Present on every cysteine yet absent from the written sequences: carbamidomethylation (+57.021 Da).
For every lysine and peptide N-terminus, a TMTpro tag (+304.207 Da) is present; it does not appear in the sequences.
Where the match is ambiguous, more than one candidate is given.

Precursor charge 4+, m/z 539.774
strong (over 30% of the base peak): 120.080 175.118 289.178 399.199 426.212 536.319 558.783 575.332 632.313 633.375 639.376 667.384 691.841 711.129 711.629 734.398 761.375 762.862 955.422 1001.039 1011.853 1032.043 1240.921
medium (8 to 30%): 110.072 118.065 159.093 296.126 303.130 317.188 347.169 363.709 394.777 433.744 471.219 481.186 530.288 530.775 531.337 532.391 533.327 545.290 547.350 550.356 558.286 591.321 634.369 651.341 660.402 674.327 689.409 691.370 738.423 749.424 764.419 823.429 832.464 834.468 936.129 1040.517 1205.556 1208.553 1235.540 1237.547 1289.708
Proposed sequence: DRDPEAQFEMPYVVR
Estimated probability: 0.99
Other possibilities: nothing close
Modifications: only the fixed ones
Calculated mass: 2155.0693 Da
Explained intensity: 25%
Cleavages seen: 7 of 14
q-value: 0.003
Protein: Protein arginine N-methyltransferase 5 (PRMT5, O14744)
Species: Homo sapiens
Neutral mass: 2155.067 Da
Stretches of unproven order: D1-D3, P4-Q7, Y12-V14
Annotation:
* 558.783 = b7++
* 633.375 = y5
* 175.118 = y1
* 632.313 = b8++
* 120.080 = immonium F
* 536.319 = y4
* 764.419 = y6
* 691.370 = b3
* 317.188 = y5++
* 347.169 = int(AQF)
* 1040.517 = y8

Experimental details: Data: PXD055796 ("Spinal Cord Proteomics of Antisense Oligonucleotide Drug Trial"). Species of origin: Homo sapiens. Urea lysis, LysC/trypsin digestion, HLB desalting, TMT labelling with a pooled internal standard per batch, high-pH reversed-phase offline fractionation, nano C18 180-min gradient, data-dependent HCD MS/MS on Orbitrap Astral. Sample details: run type: fraction series; material: spinal cord tissue; extract: high-pH reversed-phase peptide fraction; fraction: 56. Digested with trypsin. MS2 spectra: HCD, acquired on Orbitrap Astral.